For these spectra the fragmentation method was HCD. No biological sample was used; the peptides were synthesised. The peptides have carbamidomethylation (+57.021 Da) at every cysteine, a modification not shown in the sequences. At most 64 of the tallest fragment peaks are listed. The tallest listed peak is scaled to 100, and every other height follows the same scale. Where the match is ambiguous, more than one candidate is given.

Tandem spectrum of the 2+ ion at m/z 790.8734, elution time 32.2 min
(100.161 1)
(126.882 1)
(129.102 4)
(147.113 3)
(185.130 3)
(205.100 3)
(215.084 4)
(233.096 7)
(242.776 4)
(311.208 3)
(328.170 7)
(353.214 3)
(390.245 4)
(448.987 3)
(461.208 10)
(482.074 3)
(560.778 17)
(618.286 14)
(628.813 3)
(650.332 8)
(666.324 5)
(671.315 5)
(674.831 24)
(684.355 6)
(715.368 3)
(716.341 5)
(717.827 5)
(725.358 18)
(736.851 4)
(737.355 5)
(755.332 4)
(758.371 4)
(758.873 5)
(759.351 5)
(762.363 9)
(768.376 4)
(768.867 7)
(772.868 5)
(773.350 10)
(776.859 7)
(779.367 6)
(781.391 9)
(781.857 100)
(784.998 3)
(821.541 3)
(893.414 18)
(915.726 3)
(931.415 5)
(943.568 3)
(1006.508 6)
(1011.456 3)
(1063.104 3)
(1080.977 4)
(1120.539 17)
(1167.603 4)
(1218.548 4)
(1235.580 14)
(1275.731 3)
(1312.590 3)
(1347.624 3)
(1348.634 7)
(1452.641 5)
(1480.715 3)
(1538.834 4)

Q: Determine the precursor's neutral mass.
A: 1579.732 Da, found by subtracting 1.00728 from the m/z and multiplying the difference by 2.

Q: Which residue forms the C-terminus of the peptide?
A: That is lysine (K).

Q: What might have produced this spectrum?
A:
#1 MTIDNLNEMERSK 99%

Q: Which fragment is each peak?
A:
- y(1)-H2O, 129.102
- y(1), 147.113
- a(2), 205.100
- b(2)-H2O, 215.084
- b(2), 233.096
- b(3)-H2O, 328.170
- y(3), 390.245
- b(4), 461.208
- y(9)++, 560.778
- y(10)++, 618.286
- y(5), 650.332
- y(11)-NH3++, 666.324
- b(6)-NH3, 671.315
- y(11)++, 674.831
- y(12)-H2O++, 716.341
- b(12)++, 717.827
- y(12)++, 725.358
- y(6), 779.367
- precursor-H2O++, 781.857
- y(7), 893.414
- b(8), 931.415
- y(8), 1006.508
- y(9), 1120.539
- y(10)-NH3, 1218.548
- y(10), 1235.580
- b(11), 1347.624
- y(11), 1348.634